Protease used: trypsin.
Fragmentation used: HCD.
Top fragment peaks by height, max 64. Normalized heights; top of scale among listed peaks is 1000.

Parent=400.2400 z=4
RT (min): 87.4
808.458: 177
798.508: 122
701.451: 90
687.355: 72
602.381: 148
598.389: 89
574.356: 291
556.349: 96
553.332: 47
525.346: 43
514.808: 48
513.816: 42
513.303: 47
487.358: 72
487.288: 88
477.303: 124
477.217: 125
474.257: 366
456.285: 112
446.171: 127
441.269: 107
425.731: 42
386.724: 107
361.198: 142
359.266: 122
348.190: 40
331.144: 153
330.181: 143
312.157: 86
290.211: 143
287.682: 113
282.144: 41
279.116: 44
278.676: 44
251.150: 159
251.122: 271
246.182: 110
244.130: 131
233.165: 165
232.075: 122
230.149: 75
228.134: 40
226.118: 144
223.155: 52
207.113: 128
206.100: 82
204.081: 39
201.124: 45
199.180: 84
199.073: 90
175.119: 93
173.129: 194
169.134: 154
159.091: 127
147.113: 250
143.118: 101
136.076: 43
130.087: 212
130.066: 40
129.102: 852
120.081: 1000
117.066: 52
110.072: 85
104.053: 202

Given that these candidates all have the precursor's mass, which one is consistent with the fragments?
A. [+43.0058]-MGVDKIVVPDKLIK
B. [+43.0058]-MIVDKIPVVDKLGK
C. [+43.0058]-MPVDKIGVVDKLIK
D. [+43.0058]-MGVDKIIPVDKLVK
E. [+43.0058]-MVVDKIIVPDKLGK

Candidate D, [+43.0058]-MGVDKIIPVDKLVK. Match counts for b and y ions: 6 for A, 1 for B, 1 for C, 11 for D and 1 for E.

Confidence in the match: almost certain, 99%
Annotated peaks:
104.053	imm(M)
129.102	y1-H2O+
130.087	y1-NH3+
147.113	y1+
204.081	a2+
232.075	b2+
246.182	y2+
312.157	int. PVD
331.144	b3+
359.266	y3+
446.171	b4+
456.285	int. VDKI
487.358	y4+
553.332	int. PVDKL
602.381	y5+
687.355	b6+
701.451	y6+
798.508	y7+